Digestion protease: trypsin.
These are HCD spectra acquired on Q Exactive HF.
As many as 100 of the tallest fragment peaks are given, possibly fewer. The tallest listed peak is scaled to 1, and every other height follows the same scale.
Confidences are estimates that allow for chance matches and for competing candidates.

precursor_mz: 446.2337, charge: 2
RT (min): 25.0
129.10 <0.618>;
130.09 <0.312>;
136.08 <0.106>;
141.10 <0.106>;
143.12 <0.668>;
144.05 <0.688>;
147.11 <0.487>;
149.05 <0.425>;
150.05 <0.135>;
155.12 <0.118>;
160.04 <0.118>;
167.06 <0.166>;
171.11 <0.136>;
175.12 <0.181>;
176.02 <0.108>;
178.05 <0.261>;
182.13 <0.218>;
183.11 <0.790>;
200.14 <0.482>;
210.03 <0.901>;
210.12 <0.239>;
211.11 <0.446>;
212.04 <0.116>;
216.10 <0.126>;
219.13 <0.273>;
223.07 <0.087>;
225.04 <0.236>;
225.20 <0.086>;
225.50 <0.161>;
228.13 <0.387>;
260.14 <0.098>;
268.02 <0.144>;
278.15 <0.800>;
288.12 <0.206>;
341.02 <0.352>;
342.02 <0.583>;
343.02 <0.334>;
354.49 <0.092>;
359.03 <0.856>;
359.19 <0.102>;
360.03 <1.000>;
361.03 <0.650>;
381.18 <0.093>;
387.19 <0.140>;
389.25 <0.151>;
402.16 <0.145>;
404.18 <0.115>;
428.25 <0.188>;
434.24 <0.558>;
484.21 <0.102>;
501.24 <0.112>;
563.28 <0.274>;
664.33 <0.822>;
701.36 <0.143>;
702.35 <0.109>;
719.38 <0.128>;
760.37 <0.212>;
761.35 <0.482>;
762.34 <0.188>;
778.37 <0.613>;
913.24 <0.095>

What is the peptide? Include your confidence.
LNTEGVMK
Posterior probability: 99%

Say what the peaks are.
129.10 (y1-H2O+); 130.09 (y1-NH3+); 147.11 (y1+); 200.14 (a2+); 210.12 (b2-H2O+); 211.11 (b2-NH3+); 228.13 (b2+); 260.14 (y2-H2O+); 278.15 (y2+); 288.12 (int TEG); 381.18 (y7-NH3++); 387.19 (int TEGV); 402.16 (int NTEG); 434.24 (y4+); 563.28 (y5+); 664.33 (y6+); 760.37 (y7-H2O+); 761.35 (y7-NH3+); 778.37 (y7+)

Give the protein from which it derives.
Coagulation factor XIII A chain (F13A1, P00488), residues 507 to 514.

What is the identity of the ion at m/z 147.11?
The ion at m/z 147.11 is y1+, corresponding to the last residue (K), charge 1+.

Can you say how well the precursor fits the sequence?
The deviation from the calculated m/z of 446.2339 is -0.3 ppm.